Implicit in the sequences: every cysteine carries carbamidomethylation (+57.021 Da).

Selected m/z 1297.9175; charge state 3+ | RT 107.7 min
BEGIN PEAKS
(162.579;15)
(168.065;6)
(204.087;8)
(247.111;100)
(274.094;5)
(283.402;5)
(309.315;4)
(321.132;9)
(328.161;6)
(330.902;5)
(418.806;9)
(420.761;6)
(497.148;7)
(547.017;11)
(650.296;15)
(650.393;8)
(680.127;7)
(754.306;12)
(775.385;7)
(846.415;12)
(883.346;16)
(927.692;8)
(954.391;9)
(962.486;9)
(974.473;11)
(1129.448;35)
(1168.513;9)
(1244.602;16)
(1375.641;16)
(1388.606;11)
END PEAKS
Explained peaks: 247.111 y2+; 328.161 int(QQA); 775.385 b7+; 846.415 b8+; 974.473 b9+; 1129.448 y9+; 1244.602 b12+; 1375.641 b13+
Ranking:
#1 NPHVQQAAQQAAMGAAQGAVQGQQYSAAPTYNYDEPM | 60%
#2 something else | 40%
Measured neutral mass: 3890.731 Da

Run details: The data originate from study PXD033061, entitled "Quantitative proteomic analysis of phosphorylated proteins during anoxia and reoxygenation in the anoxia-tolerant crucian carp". Taxon: Carassius carassius. Sample details: material: brain; extract: phosphopeptides (TiO2 enrichment). Enzyme used for proteolysis: trypsin. Instrument for these spectra: Q Exactive.